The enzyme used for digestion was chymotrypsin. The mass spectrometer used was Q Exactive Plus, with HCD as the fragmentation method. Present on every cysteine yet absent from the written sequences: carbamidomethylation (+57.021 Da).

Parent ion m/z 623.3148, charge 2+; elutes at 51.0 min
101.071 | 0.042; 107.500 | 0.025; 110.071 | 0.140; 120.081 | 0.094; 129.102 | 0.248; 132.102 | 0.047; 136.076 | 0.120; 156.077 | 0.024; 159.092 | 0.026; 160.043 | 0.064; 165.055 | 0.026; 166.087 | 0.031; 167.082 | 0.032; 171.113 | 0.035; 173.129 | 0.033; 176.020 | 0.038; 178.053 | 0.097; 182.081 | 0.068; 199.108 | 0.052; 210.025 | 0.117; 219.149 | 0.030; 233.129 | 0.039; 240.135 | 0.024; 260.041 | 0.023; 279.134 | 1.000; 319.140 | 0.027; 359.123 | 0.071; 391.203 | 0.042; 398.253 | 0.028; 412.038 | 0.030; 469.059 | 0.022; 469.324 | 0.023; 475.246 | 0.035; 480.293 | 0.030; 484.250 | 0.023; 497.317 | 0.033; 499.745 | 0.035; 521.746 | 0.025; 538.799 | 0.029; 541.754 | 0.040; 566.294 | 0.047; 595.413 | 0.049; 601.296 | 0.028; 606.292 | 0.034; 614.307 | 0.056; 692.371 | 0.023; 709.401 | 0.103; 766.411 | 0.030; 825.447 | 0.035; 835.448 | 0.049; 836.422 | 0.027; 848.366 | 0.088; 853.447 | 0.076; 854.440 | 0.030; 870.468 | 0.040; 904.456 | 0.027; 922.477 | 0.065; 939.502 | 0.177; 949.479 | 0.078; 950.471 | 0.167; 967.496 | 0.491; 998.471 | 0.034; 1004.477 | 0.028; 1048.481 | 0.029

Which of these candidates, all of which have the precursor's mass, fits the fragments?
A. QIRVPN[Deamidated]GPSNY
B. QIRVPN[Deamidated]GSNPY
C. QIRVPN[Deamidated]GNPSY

Option: B; peptide: QIRVPN[Deamidated]GSNPY. Matched b and y fragment ions: 7 for A, 11 for B and 7 for C.

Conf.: 98%
Fragment annotation:
101.071,a1+
136.076,imm. Y
182.081,y1+
279.134,y2+
398.253,b3+
469.324,a4+
475.246,b9-H2O++
480.293,b4-NH3+
484.250,b9++
497.317,b4+
614.307,parent-H2O++
692.371,b6-NH3+
709.401,b6+
766.411,b7+
835.448,b8-H2O+
836.422,b8-NH3+
848.366,y8+
853.447,b8+
939.502,a9+
949.479,b9-H2O+
950.471,b9-NH3+
967.496,b9+
1004.477,y9+